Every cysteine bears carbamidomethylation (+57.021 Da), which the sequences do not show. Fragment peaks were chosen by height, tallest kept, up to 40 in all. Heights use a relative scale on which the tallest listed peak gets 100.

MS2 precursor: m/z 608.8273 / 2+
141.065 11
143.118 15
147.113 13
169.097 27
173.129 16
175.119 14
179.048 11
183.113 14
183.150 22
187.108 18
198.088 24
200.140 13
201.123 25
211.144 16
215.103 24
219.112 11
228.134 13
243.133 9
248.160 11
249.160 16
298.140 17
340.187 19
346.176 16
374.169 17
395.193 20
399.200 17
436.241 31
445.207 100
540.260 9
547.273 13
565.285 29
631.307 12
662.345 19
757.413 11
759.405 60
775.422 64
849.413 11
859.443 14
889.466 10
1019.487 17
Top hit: VDLNPIESTTK
Estimated probability: 0.99
Modifications: none
Chemical formula: C52H89N13O20
Theoretical neutral mass: 1215.6347 Da
Precursor error: +4.4 ppm
Bond coverage: 7 of 10
Protein match: Mannan polymerase II complex ANP1 subunit (MMYC01_201121, A0A175WE66)
Location: 105-115
Order taken from the database: V1-D2, P5-I6, S8-T9
Peaks accounted for:
141.065 11 unknown
143.118 15 unknown
147.113 13 y1
169.097 27 unknown
173.129 16 unknown
175.119 14 unknown
179.048 11 unknown
183.113 14 unknown
183.150 22 unknown
187.108 18 a2
198.088 24 unknown
200.140 13 unknown
201.123 25 unknown
211.144 16 unknown
215.103 24 b2
219.112 11 unknown
228.134 13 unknown
243.133 9 unknown
248.160 11 y2
249.160 16 unknown
298.140 17 unknown
340.187 19 int PIE
346.176 16 unknown
374.169 17 unknown
395.193 20 unknown
399.200 17 unknown
436.241 31 y4
445.207 100 unknown
540.260 9 unknown
547.273 13 y5-H2O
565.285 29 y5
631.307 12 unknown
662.345 19 unknown
757.413 11 y7-H2O
759.405 60 unknown
775.422 64 y7
849.413 11 unknown
859.443 14 unknown
889.466 10 y8
1019.487 17 unknown

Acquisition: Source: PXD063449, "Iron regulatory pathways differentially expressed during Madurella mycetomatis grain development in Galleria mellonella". The sample originates from Madurella mycetomatis. The peptides come from proteins digested with trypsin. Spectra from Q Exactive, fragmentation method HCD.